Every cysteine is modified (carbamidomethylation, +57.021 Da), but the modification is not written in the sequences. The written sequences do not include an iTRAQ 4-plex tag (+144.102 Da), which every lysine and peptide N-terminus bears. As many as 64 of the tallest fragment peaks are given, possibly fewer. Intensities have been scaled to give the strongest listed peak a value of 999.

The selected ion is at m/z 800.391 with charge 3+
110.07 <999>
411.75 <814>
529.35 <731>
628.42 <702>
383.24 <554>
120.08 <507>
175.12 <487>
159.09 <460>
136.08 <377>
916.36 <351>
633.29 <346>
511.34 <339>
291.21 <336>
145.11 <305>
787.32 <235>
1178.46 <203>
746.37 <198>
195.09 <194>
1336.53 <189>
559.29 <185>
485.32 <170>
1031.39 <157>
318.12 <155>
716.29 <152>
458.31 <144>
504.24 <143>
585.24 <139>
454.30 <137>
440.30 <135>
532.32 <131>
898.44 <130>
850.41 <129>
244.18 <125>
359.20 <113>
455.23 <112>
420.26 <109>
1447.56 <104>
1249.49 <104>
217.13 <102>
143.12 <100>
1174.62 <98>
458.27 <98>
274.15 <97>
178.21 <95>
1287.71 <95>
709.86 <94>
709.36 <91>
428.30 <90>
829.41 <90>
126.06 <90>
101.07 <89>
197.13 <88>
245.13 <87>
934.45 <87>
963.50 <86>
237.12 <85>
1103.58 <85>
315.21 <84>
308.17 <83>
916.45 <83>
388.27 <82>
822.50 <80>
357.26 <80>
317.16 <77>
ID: VLTAVHGIQSAFDEAMSYCR
Chance of being right: 99%
Modified residues: only the fixed ones; Theoretical neutral mass: 2398.1531 Da; Share of listed intensity explained: 66%; Taxon: Mus musculus; Precursor neutral mass: 2398.151 Da
Peak annotations: Q immonium at 101.07, H immonium at 110.07, F immonium at 120.08, Y immonium at 136.08, tag ion at 145.11, y(1) at 175.12, HG internal at 195.09, b(1) at 244.18, AVH internal at 308.17, y(2)-NH3 at 318.12, b(2) at 357.26, b(6)(2+) at 383.24, b(7)(2+) at 411.75, b(3)-H2O at 440.30, b(3) at 458.31, b(4)-H2O at 511.34, b(4) at 529.35, b(9)(2+) at 532.32, y(4) at 585.24, b(5) at 628.42, y(5) at 716.29, y(6) at 787.32, b(7) at 822.50, y(7) at 916.36, y(8) at 1031.39, y(9) at 1178.46, y(10) at 1249.49, y(11) at 1336.53, y(12)-NH3 at 1447.56

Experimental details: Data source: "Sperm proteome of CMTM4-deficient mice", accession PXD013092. The sample was taken from Mus musculus. Experimental condition: material: sperm; itraq mix: Cmtm4 knockout and wild type. Digested with trypsin. Recorded on Q Exactive.